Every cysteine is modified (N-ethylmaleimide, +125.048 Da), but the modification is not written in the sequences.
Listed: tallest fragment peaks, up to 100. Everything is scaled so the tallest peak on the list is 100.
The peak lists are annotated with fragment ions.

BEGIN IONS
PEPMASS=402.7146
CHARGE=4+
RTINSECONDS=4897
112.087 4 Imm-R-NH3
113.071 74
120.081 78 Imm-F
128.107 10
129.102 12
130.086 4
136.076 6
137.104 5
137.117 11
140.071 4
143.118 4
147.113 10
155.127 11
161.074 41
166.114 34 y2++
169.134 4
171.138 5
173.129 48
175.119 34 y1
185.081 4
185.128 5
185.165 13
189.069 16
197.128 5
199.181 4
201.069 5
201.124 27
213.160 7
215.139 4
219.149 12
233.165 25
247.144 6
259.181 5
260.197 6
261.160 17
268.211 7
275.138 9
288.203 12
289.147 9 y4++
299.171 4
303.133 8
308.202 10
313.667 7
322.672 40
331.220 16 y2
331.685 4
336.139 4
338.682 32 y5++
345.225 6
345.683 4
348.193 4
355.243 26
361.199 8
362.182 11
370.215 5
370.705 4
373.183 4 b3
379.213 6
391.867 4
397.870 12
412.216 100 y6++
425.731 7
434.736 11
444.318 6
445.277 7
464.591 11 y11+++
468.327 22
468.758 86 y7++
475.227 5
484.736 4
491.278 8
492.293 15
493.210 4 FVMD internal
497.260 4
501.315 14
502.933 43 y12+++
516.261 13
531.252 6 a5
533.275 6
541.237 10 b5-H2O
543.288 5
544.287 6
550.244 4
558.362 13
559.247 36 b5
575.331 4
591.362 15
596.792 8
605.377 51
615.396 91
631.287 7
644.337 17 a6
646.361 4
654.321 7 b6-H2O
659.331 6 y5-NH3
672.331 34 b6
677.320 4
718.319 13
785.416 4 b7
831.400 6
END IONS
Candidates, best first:
1. TDREGILFVMDRR (confidence 0.99)
Modified residues: none; Precursor error: +2.7 ppm; Intensity explained: 38%; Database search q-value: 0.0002; Protein match: Glorund, isoform D (glo, A0ACD4DAT6); Taxon: Drosophila melanogaster; Stretches of unproven order: E4-G5, M10-D11

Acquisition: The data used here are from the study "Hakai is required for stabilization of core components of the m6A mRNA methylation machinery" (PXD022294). The sample material stems from Drosophila melanogaster. Conditions of this sample: strain: S2R+; material: cells; silac mix: Hakai knockdown (heavy) vs lacZ control knockdown (light), forward. Proteins were cut into peptides with trypsin. Fragment spectra were generated by HCD and measured on Q Exactive Plus.